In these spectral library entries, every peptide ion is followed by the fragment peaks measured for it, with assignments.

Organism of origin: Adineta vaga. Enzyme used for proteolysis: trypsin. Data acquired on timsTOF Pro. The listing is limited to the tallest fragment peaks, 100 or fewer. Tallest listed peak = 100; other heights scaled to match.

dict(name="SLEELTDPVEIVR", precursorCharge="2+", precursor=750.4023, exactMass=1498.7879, x=[201.121, 235.110, 241.083, 258.104, 259.076, 259.085, 259.095, 261.159, 274.185, 312.152, 313.160, 326.165, 330.165, 354.168, 356.686, 358.165, 363.167, 372.177, 387.270, 398.226, 399.238, 429.214, 430.250, 431.212, 431.222, 437.202, 441.198, 443.251, 456.213, 459.211, 469.189, 485.266, 502.296, 508.273, 514.291, 524.238, 526.286, 527.275, 532.268, 542.247, 544.280, 544.300, 552.226, 552.242, 554.288, 570.243, 572.293, 577.315, 615.383, 627.321, 631.355, 632.338, 638.318, 644.393, 645.347, 655.333, 673.339, 677.364, 689.320, 699.357, 706.884, 712.406, 712.436, 727.342, 728.305, 735.397, 764.391, 770.359, 770.410, 788.365, 827.461, 879.489, 885.416, 897.455, 910.496, 911.459, 912.497, 928.509, 928.546, 938.476, 1023.581, 1024.554, 1041.593, 1045.560, 1152.631, 1170.562, 1170.637, 1253.445, 1281.667, 1299.671, 1299.687, 1300.684, 1463.769, 1481.708, 1481.793, 1497.866, 1499.791, 2274.313, 3411.470, 5000.000], y=[1, 1, 1, 2, 2, 2, 4, 2, 2, 1, 1, 2, 8, 7, 1, 2, 5, 6, 6, 1, 1, 2, 1, 2, 5, 1, 9, 3, 2, 30, 1, 2, 5, 1, 2, 4, 5, 2, 1, 4, 2, 9, 2, 1, 7, 2, 9, 1, 5, 3, 2, 2, 1, 1, 2, 6, 6, 4, 3, 1, 2, 2, 100, 2, 5, 1, 4, 3, 1, 4, 39, 1, 1, 2, 3, 9, 2, 80, 1, 1, 2, 18, 32, 1, 2, 3, 23, 2, 7, 5, 5, 10, 3, 2, 10, 2, 5, 2, 4, 10], ann=["b(2)", "", "internal-EE-H2O", "", "", "", "internal-EE", "", "y(2)", "b(3)-H2O", "", "", "b(3)", "internal-LEE-H2O", "", "", "", "internal-LEE", "y(3)", "", "", "", "", "a(4)", "", "", "b(4)-H2O", "", "", "b(4)", "", "", "", "", "", "", "", "", "", "", "", "a(5)", "", "", "b(5)-H2O", "", "b(5)", "y(10)-NH3++", "y(5)", "", "", "", "", "", "a(6)", "b(6)-H2O", "b(6)", "", "", "", "y(12)++", "", "y(6)", "", "", "", "", "b(7)-H2O", "", "b(7)", "y(7)", "", "b(8)", "", "y(8)-H2O", "", "", "y(8)", "", "", "y(9)-H2O", "y(9)-NH3", "y(9)", "", "y(10)-H2O", "", "y(10)", "", "y(11)-H2O", "", "y(11)", "", "", "", "", "", "precursor", "", "", ""])
P(correct): 0.99

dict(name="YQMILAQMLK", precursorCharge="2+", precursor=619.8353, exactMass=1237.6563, x=[202.087, 230.047, 260.196, 263.145, 264.130, 264.137, 275.100, 292.131, 313.187, 315.243, 331.145, 355.138, 356.161, 358.214, 363.153, 373.192, 391.239, 401.262, 401.688, 411.261, 416.219, 416.239, 418.767, 423.172, 426.277, 444.228, 445.245, 450.272, 464.259, 464.287, 465.248, 468.279, 469.250, 483.277, 486.284, 487.279, 489.262, 503.272, 503.313, 504.233, 506.320, 519.291, 536.258, 539.307, 540.286, 554.774, 557.310, 561.293, 574.309, 575.298, 584.324, 590.334, 592.230, 596.773, 602.312, 608.272, 621.747, 631.368, 635.346, 640.376, 642.398, 655.687, 660.354, 668.339, 668.369, 670.399, 671.324, 673.376, 686.385, 687.430, 688.356, 690.352, 703.416, 705.428, 721.311, 724.356, 748.378, 750.377, 765.409, 773.441, 785.420, 789.424, 798.500, 801.435, 816.477, 816.503, 848.429, 911.476, 947.447, 947.538, 947.587, 1057.594, 1057.623, 1058.570, 1060.579, 1075.601, 1109.568, 1197.027, 1219.592, 1274.223], y=[2, 2, 3, 4, 4, 3, 3, 33, 18, 2, 3, 2, 2, 3, 2, 3, 12, 2, 3, 2, 4, 3, 2, 12, 2, 7, 2, 2, 2, 2, 2, 2, 2, 2, 3, 3, 3, 3, 2, 2, 2, 13, 4, 3, 4, 2, 25, 2, 2, 2, 2, 43, 2, 2, 3, 2, 2, 2, 3, 2, 2, 3, 8, 5, 2, 3, 3, 2, 4, 2, 11, 3, 63, 3, 2, 3, 2, 5, 2, 2, 9, 2, 2, 6, 2, 55, 2, 2, 2, 100, 2, 17, 15, 18, 4, 8, 2, 2, 5, 2], ann=["", "", "y(2)", "", "", "a(2)", "b(2)-NH3", "b(2)", "internal-LAQ", "", "internal-AQM", "", "", "internal-MIL", "", "internal-QMI", "y(3)", "", "", "", "", "", "", "b(3)", "", "internal-LAQM", "", "", "", "", "", "", "", "", "", "", "", "", "", "", "", "y(4)", "b(4)", "", "", "", "", "", "", "", "", "y(5)", "", "", "", "", "", "", "", "", "", "", "", "", "", "", "", "", "y(6)-NH3", "", "", "", "y(6)", "", "", "", "", "", "", "", "", "", "", "", "", "y(7)", "b(7)", "", "", "y(8)", "", "", "", "y(9)-NH3", "", "y(9)", "", "", "", ""])
P(correct): 0.99

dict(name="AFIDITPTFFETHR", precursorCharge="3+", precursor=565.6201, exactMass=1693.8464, x=[229.119, 239.122, 285.148, 330.165, 332.197, 342.209, 345.172, 356.221, 357.213, 375.153, 376.189, 383.194, 386.216, 387.203, 395.232, 399.236, 407.228, 413.228, 416.300, 419.203, 424.192, 429.215, 443.240, 443.252, 447.216, 466.200, 466.879, 471.268, 476.290, 479.680, 487.330, 495.744, 504.251, 508.218, 513.207, 513.340, 525.958, 528.749, 530.247, 532.826, 533.815, 535.257, 537.246, 540.705, 541.823, 542.267, 547.227, 551.316, 554.594, 556.749, 560.307, 560.549, 568.284, 571.396, 602.805, 607.260, 608.342, 615.865, 617.307, 622.284, 625.333, 629.304, 631.803, 643.351, 643.843, 647.120, 671.325, 673.338, 676.364, 680.360, 689.339, 715.441, 717.399, 729.405, 732.371, 736.352, 737.383, 759.358, 764.856, 786.389, 801.372, 836.381, 836.407, 838.410, 844.391, 858.396, 859.447, 878.409, 905.580, 937.452, 965.492, 985.580, 992.486, 1016.496, 1017.497, 1034.507, 1136.546, 1137.563, 1229.617, 1475.753], y=[4, 2, 2, 3, 3, 2, 2, 2, 2, 2, 2, 2, 2, 2, 2, 2, 3, 2, 2, 2, 2, 2, 3, 3, 4, 2, 3, 2, 2, 2, 4, 3, 2, 2, 2, 2, 2, 2, 7, 2, 2, 2, 2, 2, 9, 15, 2, 4, 2, 2, 2, 3, 4, 2, 2, 4, 2, 2, 2, 2, 2, 2, 2, 2, 2, 2, 4, 6, 3, 3, 26, 3, 2, 2, 2, 2, 5, 2, 2, 2, 2, 2, 12, 4, 2, 2, 3, 2, 2, 19, 2, 4, 2, 2, 4, 100, 6, 2, 5, 4], ann=["internal-ID", "", "", "internal-DIT", "b(3)", "", "y(5)++", "", "", "", "internal-FID", "", "", "", "", "", "", "y(3)", "", "", "", "b(4)-H2O", "", "internal-IDIT", "b(4)", "", "", "", "", "", "", "", "", "", "", "", "", "", "", "", "", "", "", "", "", "y(4)", "", "", "", "", "b(5)", "", "y(9)++", "", "", "", "", "", "", "internal-PTFFE", "", "", "", "b(6)-H2O", "", "", "y(5)-H2O", "y(11)-H2O++", "", "", "y(5)", "", "", "", "", "", "", "", "", "", "", "", "y(6)", "", "", "", "b(8)", "", "", "y(7)", "", "", "", "y(8)-H2O", "y(8)-NH3", "y(8)", "", "", "", ""])
P(correct): 0.99

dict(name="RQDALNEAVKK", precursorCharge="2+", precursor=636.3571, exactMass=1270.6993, x=[400.195, 471.229, 563.802, 565.299, 627.348, 698.363, 707.368, 778.408, 827.398, 827.402, 880.458, 898.438, 969.483, 969.514, 980.484, 981.510, 997.504, 1125.595, 1126.608, 1143.616, 1166.623, 1253.685, 1271.708, 1274.574, 5000.000], y=[1, 1, 1, 1, 4, 2, 3, 3, 6, 3, 2, 9, 1, 7, 2, 3, 12, 1, 2, 2, 2, 7, 100, 1, 2], ann=["b(3)", "b(4)", "", "", "precursor-H2O++", "b(6)", "", "", "", "b(7)", "", "b(8)", "", "a(9)", "b(9)-NH3", "", "b(9)", "b(10)", "b(10) M+1", "", "", "", "precursor", "", ""])
P(correct): 0.99

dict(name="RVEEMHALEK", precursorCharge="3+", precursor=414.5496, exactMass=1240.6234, x=[209.105, 211.157, 230.133, 240.135, 258.124, 258.144, 259.112, 270.106, 276.151, 294.195, 314.064, 322.187, 340.143, 351.127, 357.219, 361.168, 368.190, 369.684, 371.171, 372.215, 384.158, 385.219, 389.241, 397.678, 406.131, 408.873, 410.167, 416.210, 418.690, 423.238, 425.232, 429.681, 441.178, 451.168, 451.228, 452.217, 460.277, 468.148, 469.014, 475.231, 479.228, 481.214, 482.203, 483.734, 484.748, 486.265, 487.287, 498.250, 510.173, 514.264, 514.281, 515.305, 534.285, 534.766, 537.349, 548.772, 549.259, 556.776, 557.266, 557.306, 564.290, 574.296, 579.326, 585.264, 597.334, 599.229, 599.274, 599.299, 602.291, 614.397, 617.256, 617.307, 627.280, 630.284, 643.299, 645.257, 645.304, 645.330, 646.903, 647.282, 716.341, 721.365, 725.289, 727.350, 729.389, 731.345, 734.356, 748.326, 753.392, 754.359, 754.368, 782.361, 784.338, 795.355, 826.426, 853.400, 853.423, 937.483, 950.429, 966.492], y=[4, 3, 3, 2, 3, 2, 2, 2, 1, 1, 2, 1, 2, 3, 2, 2, 5, 2, 2, 2, 3, 21, 4, 2, 1, 3, 1, 20, 2, 1, 2, 1, 7, 2, 5, 2, 10, 1, 2, 2, 1, 3, 2, 1, 4, 16, 1, 1, 2, 51, 3, 2, 2, 3, 3, 3, 2, 2, 9, 3, 2, 17, 4, 2, 12, 1, 3, 1, 2, 2, 2, 37, 8, 2, 2, 1, 100, 2, 1, 1, 1, 5, 1, 1, 1, 2, 2, 2, 1, 2, 25, 59, 1, 1, 1, 23, 2, 12, 2, 5], ann=["internal-HA", "", "", "", "", "y(2)-H2O", "", "", "", "", "", "internal-HAL", "internal-MHA", "", "a(3)", "", "b(3)-NH3", "", "", "y(3)-NH3", "", "b(3)", "y(3)", "", "", "precursor-NH3+++", "", "", "b(7)-NH3++", "", "", "", "", "", "internal-HALE", "", "y(4)", "", "", "b(8)-NH3++", "", "", "", "", "", "a(4)", "", "", "", "b(4)", "", "", "", "", "", "", "", "", "", "", "", "", "y(5)-H2O", "", "y(5)", "", "", "", "", "", "", "a(5)", "", "", "", "", "b(5)", "", "", "", "", "", "", "", "", "", "", "", "", "", "a(6)", "b(6)", "", "", "", "b(7)", "", "", "", "b(8)"])
P(correct): 0.99

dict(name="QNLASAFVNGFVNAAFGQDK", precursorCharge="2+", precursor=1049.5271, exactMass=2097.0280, x=[243.110, 262.139, 311.171, 339.166, 356.193, 382.208, 409.221, 410.205, 427.231, 447.222, 469.244, 479.226, 486.270, 496.256, 497.237, 514.261, 550.261, 557.306, 567.288, 568.273, 571.284, 585.299, 594.291, 619.298, 665.326, 669.335, 685.359, 687.342, 697.332, 698.318, 703.368, 714.356, 715.343, 718.346, 732.368, 736.361, 751.388, 786.412, 795.393, 797.384, 803.438, 813.411, 831.437, 832.386, 836.410, 850.406, 910.433, 927.463, 928.451, 945.476, 949.474, 973.477, 985.474, 1002.505, 1096.546, 1131.546, 1149.569, 1153.569, 1231.615, 1248.652, 1249.640, 1250.578, 1267.608, 1362.679, 1366.673, 1433.731, 1513.748, 1513.758, 1584.783, 1671.811, 1742.857, 1836.885, 1855.931, 1915.911, 2011.975, 2044.960, 2060.990, 2080.022, 2096.879, 2097.425, 2098.035, 2098.973, 3147.738, 4196.394, 4207.302, 5000.000], y=[2, 1, 1, 4, 8, 1, 2, 6, 7, 9, 1, 3, 1, 3, 3, 4, 8, 2, 4, 6, 2, 8, 13, 1, 11, 1, 3, 1, 1, 2, 3, 2, 11, 2, 7, 6, 1, 2, 1, 1, 2, 10, 9, 1, 1, 13, 1, 2, 2, 5, 8, 1, 2, 1, 4, 4, 2, 9, 2, 1, 2, 1, 16, 1, 9, 1, 4, 1, 2, 2, 2, 2, 2, 1, 1, 2, 7, 43, 4, 1, 100, 8, 1, 1, 2, 60], ann=["b(2)", "y(2)", "", "b(3)-NH3", "b(3)", "", "b(4)-H2O", "b(4)-NH3", "b(4)", "y(4)", "", "", "a(5)", "b(5)-H2O", "b(5)-NH3", "b(5)", "", "a(6)", "b(6)-H2O", "b(6)-NH3", "", "b(6)", "y(5)", "", "y(6)", "", "", "", "", "", "", "b(7)-H2O", "b(7)-NH3", "y(7)-H2O", "b(7)", "y(7)", "", "", "", "", "a(8)", "", "b(8)", "y(8)-H2O", "y(16)++", "y(8)", "", "b(9)-H2O", "b(9)-NH3", "b(9)", "y(9)", "", "", "b(10)", "y(10)", "b(11)-H2O", "b(11)", "y(11)", "b(12)-NH3", "b(12)", "", "y(12)-NH3", "y(12)", "b(13)", "y(13)", "b(14)", "y(14)", "", "y(15)", "y(16)", "y(17)", "b(18)", "y(18)", "", "", "", "", "", "", "", "precursor", "", "", "", "", ""])
P(correct): 0.99